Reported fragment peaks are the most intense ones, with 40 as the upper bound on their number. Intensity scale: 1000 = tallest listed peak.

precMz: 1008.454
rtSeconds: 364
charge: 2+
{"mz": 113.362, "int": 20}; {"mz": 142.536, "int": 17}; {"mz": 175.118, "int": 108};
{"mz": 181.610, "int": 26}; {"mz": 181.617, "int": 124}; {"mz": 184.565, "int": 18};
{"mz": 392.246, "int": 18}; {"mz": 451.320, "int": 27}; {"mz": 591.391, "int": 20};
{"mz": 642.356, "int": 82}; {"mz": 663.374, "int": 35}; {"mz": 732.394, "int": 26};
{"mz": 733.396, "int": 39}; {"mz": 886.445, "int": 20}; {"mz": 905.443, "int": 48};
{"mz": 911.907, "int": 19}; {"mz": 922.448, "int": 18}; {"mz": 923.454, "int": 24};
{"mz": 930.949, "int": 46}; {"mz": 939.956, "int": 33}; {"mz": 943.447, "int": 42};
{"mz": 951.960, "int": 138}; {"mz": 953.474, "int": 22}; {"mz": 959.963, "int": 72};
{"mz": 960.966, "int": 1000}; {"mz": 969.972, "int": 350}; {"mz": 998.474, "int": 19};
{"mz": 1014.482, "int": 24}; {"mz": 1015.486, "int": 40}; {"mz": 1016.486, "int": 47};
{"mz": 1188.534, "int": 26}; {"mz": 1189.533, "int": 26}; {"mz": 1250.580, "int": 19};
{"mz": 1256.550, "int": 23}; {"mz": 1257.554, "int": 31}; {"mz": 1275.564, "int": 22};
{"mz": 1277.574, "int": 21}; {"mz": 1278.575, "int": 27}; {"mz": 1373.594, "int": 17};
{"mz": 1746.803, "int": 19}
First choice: (+304.21)-SRDS(+79.97)GDENEPIQER
Confidence: probable, 90%
Next best: nothing close
Molecular formula: C71[13C]7H128N23[15N]2O35P
Backbone bonds with an ion: 5 of 13
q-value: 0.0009
From protein: Palladin (PALLD, Q8WX93)
Location: 1118-1131
Protein's organism: Homo sapiens
Measured neutral mass: 2014.893 Da
Fragment assignments: 175.118 -> y1, 642.356 -> y5, 663.374 -> b3, 732.394 -> b4-H3PO4, 1014.482 -> y8, 392.246 -> b1

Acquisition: Sample origin: Homo sapiens. The study asks how inhibition of Aurora kinase B with barasertib changes protein phosphorylation in wild-type and Cdh1 mutant RPE1 cells. Conditions were multiplexed with TMT16 labelling, and phosphopeptides were enriched and analysed; both runs hold the pooled labelled mix. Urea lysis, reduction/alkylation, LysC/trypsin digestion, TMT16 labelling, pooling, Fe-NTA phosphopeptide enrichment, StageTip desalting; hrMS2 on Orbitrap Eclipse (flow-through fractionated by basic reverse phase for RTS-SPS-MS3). Proteins were proteolysed with trypsin. How were the spectra acquired? On Orbitrap Eclipse, using HCD.